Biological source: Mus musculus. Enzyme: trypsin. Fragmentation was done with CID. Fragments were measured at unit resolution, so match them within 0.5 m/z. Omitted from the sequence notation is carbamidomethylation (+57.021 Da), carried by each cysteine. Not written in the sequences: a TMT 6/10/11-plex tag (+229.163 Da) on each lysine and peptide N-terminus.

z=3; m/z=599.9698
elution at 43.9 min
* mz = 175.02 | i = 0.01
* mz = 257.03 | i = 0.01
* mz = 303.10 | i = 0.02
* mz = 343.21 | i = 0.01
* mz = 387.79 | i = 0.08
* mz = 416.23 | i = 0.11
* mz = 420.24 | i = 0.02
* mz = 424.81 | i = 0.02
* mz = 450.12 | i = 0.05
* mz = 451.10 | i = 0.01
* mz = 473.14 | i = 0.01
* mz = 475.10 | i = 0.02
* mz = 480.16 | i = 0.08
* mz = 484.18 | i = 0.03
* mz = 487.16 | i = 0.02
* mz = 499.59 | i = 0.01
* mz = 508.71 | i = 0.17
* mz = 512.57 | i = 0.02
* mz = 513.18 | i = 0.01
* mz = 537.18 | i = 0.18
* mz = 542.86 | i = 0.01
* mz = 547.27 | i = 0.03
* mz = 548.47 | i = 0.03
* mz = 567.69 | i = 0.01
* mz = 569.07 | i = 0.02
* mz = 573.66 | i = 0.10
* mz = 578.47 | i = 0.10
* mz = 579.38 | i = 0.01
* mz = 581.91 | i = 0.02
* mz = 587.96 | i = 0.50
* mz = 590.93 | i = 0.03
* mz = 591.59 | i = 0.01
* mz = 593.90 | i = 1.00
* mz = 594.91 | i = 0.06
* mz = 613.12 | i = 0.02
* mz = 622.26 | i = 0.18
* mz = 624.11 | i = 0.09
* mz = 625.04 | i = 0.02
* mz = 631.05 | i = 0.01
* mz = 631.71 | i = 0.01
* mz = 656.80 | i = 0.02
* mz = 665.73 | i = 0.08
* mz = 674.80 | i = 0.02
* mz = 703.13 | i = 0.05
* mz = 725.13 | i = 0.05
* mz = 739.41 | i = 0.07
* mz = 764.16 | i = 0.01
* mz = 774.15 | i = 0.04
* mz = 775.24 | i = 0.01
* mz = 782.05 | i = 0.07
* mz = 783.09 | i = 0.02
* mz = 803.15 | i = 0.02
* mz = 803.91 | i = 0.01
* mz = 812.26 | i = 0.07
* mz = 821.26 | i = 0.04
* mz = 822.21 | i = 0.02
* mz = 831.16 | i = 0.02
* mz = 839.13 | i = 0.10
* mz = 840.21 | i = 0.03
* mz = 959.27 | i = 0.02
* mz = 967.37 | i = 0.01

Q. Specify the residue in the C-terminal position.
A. Arginine, i.e. R.

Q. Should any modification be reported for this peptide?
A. No, nothing to report.

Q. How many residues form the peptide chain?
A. Residues: 16.

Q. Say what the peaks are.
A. 303.10 -> y2; 416.23 -> b2 or b7++; 450.12 -> y3; 451.10 -> y3 13C; 480.16 -> b8++; 484.18 -> y9++; 487.16 -> b3; 508.71 -> b9++; 512.57 -> y10++; 537.18 -> y4 or b10++; 578.47 -> b11-H2O++; 587.96 -> b11++; 593.90 -> precursor-H2O+++; 622.26 -> b12-H2O++; 624.11 -> y5; 625.04 -> y5 13C; 665.73 -> b13-H2O++; 703.13 -> b5; 725.13 -> y6; 774.15 -> b6; 775.24 -> b6 13C; 782.05 -> y7; 783.09 -> y7 13C; 812.26 -> b15++; 821.26 -> y8-H2O; 822.21 -> y8-H2O 13C; 831.16 -> b7; 839.13 -> y8; 840.21 -> y8 13C

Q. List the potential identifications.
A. SVASEAGQGGTSSFQR - 0.99